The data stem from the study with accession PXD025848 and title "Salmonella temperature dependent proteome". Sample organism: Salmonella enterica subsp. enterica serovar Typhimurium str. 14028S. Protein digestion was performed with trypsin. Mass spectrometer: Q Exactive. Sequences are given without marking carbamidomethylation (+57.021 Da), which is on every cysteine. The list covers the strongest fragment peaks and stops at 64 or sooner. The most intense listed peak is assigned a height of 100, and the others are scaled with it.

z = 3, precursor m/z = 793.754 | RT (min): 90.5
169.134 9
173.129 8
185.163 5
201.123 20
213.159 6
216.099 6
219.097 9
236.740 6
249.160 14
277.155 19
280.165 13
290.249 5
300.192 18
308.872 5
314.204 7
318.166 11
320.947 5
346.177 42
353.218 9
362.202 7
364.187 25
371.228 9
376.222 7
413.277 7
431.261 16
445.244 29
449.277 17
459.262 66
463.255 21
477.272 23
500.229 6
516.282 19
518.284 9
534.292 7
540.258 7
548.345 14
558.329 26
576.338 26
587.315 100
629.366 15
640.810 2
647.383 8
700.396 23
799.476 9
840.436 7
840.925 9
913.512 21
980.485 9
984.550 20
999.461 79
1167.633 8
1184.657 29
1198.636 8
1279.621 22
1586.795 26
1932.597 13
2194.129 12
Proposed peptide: SQTVHFQGNPVTVANVIPQAGSK (fairly confident, 90%)
Modified residues: none; Formula: C104H167N31O33; Calculated mass: 2378.2343 Da; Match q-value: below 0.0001; Residues the ladder does not order: S1-Q2, T3-N9, P10-V11, T12-V13, P18-Q19, A20-K23
Fragment matches:
216.099 → b2
300.192 → int. VTV
362.202 → y4
371.228 → int. VTVA
500.229 → b9^2
540.258 → b10-NH3^2
587.315 → y6
700.396 → y7
799.476 → y8
840.436 → b16^2
913.512 → y9
984.550 → y10
999.461 → b9
1167.633 → y12-NH3
1184.657 → y12
1279.621 → b12-NH3